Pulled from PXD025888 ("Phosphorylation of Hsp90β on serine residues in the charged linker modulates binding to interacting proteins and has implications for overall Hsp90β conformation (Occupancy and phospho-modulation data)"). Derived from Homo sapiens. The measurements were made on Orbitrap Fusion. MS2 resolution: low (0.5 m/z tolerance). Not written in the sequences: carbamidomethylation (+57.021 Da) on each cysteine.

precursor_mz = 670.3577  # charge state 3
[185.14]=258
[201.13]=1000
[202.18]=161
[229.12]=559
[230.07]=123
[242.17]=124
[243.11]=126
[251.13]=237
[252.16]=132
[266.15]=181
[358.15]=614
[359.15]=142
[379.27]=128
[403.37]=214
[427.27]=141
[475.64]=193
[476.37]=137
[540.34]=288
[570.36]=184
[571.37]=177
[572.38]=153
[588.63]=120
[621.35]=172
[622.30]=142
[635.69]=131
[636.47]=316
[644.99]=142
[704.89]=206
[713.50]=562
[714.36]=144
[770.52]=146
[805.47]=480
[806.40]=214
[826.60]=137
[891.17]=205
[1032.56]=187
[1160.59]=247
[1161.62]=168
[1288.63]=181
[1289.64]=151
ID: DLEILHQQNIHQLQNR[+10.0083]
Confidence in the match: almost certain, 99%
Theoretical neutral mass: 2008.0478 Da; Precursor error: +1.7 ppm; Intensity explained: 63%; Bonds covered: 10 of 15; From protein: Spindle assembly abnormal protein 6 homolog (SASS6, Q6UVJ0); Taxon: Homo sapiens
Explained peaks: 185.14 = y1, 427.27 = y3, 540.34 = y4, 805.47 = y6, 403.37 = y6^2+, 1032.56 = y8, 1160.59 = y9, 1288.63 = y10, 644.99 = y10^2+, 713.50 = y11^2+, 826.60 = y13^2+, 891.17 = y14^2+, 229.12 = b2, 358.15 = b3, 201.13 = a2, 359.15 = b3 isotope, 806.40 = y6 isotope, 1161.62 = y9 isotope, 1289.64 = y10 isotope